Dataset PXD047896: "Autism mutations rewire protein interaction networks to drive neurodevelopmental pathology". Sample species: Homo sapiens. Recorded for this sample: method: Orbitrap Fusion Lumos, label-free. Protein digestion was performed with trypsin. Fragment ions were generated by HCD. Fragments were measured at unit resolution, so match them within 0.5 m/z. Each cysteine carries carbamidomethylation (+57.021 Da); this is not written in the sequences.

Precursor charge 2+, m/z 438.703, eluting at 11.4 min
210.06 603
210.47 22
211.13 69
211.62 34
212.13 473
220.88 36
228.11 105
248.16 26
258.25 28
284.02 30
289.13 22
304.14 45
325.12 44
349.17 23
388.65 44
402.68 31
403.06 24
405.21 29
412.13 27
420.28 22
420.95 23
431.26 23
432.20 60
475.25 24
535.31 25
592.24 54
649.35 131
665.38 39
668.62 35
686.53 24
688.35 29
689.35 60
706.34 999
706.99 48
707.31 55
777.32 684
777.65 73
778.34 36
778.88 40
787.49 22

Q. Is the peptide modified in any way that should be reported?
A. No, none to report.

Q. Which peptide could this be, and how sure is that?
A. VAGGCQER - 0.99

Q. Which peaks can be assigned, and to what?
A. 304.14 -> y2; 432.20 -> y3; 592.24 -> y4; 649.35 -> y5; 325.12 -> y5^2+; 706.34 -> y6; 777.32 -> y7; 228.11 -> b3; 688.35 -> y6-18; 689.35 -> y6-17; 210.06 -> b3-18

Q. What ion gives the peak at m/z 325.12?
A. For m/z 325.12, the assignment is y5^2+: the last 5 residues (GCQER), charge 2+.